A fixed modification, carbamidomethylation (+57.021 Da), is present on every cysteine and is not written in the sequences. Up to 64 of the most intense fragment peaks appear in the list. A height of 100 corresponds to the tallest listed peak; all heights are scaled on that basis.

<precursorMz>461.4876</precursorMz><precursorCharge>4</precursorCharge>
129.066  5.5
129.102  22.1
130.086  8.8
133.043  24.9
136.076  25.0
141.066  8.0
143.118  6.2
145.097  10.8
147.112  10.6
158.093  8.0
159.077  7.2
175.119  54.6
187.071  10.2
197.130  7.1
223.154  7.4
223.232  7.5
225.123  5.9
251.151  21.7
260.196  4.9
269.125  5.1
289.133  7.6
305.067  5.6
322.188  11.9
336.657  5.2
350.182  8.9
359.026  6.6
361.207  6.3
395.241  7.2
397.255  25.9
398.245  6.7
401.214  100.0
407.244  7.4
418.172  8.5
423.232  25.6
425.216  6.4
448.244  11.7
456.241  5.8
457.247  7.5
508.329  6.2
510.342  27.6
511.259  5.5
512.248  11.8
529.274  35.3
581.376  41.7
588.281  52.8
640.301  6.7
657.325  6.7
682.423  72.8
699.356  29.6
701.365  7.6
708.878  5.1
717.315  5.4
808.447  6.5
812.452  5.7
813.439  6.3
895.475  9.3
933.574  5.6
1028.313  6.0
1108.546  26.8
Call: RLHYELTCLQQPER
Reliability: secure
Runners-up: none in contention
Molecular formula: C79H127N25O24S
Monoisotopic mass: 1841.9207 Da
Share of listed intensity explained: 38%
Backbone bonds with an ion: 6 of 13
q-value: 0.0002
What each peak is: 133.043 = imm C(cam), 136.076 = imm Y, 158.093 = y1-NH3, 175.119 = y1, 350.182 = b5^2, 401.214 = y3, 448.244 = b7-H2O^2, 457.247 = b7^2, 511.259 = y4-H2O, 512.248 = y4-NH3, 529.274 = y4, 640.301 = y5-NH3, 657.325 = y5, 699.356 = b5, 895.475 = b7-H2O

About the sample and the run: The origin of the sample is Verticillium dahliae JR2. Sample details: strain: JR2; material: mycelium; medium: potato dextrose medium; time: 72 h growth; extract: GFP-Trap affinity pull-down. Proteins were digested with trypsin. Recorded on Q Exactive HF. Fragments with a clear isotope pattern were recalculated as singly charged ions.